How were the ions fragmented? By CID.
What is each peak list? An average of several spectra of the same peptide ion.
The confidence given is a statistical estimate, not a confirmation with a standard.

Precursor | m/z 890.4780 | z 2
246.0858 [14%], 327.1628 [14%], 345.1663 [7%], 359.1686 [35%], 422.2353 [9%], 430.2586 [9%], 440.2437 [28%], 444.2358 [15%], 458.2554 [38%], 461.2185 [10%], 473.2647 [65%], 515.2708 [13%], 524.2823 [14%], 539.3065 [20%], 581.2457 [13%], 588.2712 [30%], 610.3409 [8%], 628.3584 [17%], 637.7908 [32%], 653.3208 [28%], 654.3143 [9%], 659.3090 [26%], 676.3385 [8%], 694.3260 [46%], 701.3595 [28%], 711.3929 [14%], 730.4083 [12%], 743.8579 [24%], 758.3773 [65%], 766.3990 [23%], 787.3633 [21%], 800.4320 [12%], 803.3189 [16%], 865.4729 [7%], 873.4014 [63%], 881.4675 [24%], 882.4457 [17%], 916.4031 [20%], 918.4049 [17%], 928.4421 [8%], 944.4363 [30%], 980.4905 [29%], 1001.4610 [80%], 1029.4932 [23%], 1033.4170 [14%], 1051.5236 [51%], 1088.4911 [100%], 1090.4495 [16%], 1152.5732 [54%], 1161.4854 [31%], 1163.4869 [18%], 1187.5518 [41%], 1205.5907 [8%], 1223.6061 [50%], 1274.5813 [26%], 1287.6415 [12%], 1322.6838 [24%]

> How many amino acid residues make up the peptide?
Number of residues: 17.

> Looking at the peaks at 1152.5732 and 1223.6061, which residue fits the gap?
The gap comes to 71.0329. The residue that fits is alanine (A), residue mass 71.0371.

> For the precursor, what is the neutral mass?
1778.941 Da, where the mass equals 2 times (m/z − 1.00728).

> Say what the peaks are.
y10+ (1152.57) | y9+ (1051.52) | y11+ (1223.61) | b5+ (458.26) | y8+ (980.49) | y5+ (653.32) | b5-H2O+ (440.24) | y12+ (1322.68) | precursor-H2O++ (881.47) | y6+ (766.40) | b6-H2O+ (539.31) | b7+ (628.36) | y13++ (711.39) | y4+ (524.28) | b9+ (800.43) | a5+ (430.26) | y5+ M+1 (654.31) | y11-H2O+ (1205.59) | b7-H2O+ (610.34) | y7+ (865.47)

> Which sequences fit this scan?
ISASVVATADVLEYVSR
Probability correct: 99%